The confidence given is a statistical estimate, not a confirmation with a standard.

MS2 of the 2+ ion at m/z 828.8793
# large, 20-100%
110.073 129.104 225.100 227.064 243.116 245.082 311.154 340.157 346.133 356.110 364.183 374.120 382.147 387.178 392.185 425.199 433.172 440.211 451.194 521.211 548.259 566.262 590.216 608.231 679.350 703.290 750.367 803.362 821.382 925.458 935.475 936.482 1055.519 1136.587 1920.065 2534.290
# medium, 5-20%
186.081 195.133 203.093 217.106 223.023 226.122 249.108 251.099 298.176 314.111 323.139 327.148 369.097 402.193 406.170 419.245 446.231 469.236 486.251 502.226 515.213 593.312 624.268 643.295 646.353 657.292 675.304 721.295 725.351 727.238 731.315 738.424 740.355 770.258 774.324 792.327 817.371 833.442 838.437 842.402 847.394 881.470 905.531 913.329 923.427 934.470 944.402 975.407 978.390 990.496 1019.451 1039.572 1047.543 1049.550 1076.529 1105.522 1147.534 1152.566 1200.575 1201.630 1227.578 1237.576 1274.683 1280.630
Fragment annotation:
  340.157 y3 +HSP
  566.262 y5 +PE
  679.350 y6 +L
  750.367 y7 +A
  936.482 y9 +AD
  1049.550 y10 +L
  1136.587 y11 +S
  245.082 b2 +[Acetyl]-SD
  374.120 b3 +E
  521.211 b4 +F
  608.231 b5 +S
  721.295 b6 +L
  792.327 b7 +A
  978.390 b9 +DA
  451.194 y4-H2O
  548.259 y5-H2O
  847.394 y8-H2O
  227.064 b2-H2O
  356.110 b3-H2O
  590.216 b5-H2O
  703.290 b6-H2O
  774.324 b7-H2O
  346.133 a3
  110.073 immonium H
Possible sequences:
- [Acetyl]-SDEFSLADALPEHSP (99%)
Error: +7.6 ppm
Cleavages seen: 10 of 14
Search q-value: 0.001
Source protein: MAPK-interacting and spindle-stabilizing protein-like (MAPK1IP1L, Q8NDC0)
Protein positions: 2-16
Species: Homo sapiens
Measured neutral mass: 1655.744 Da

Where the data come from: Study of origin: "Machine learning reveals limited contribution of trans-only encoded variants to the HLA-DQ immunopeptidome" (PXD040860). Sample from Homo sapiens. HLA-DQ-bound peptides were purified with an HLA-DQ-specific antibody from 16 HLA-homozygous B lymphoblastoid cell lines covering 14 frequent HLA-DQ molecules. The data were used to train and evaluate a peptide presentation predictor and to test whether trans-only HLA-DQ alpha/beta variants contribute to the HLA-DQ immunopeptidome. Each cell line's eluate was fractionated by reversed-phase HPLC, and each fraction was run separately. Conditions of this sample: run type: fraction series; strain: IHW09043; material: HLA-homozygous B lymphoblastoid cells; medium: RPMI with 15% fetal bovine serum and sodium pyruvate; extract: HLA-DQ-bound peptides (SPVL3 antibody affinity eluate); fraction: RP-HPLC fraction 24. The analysis was done without digesting the sample with a protease. Instrument used: TripleTOF 5600.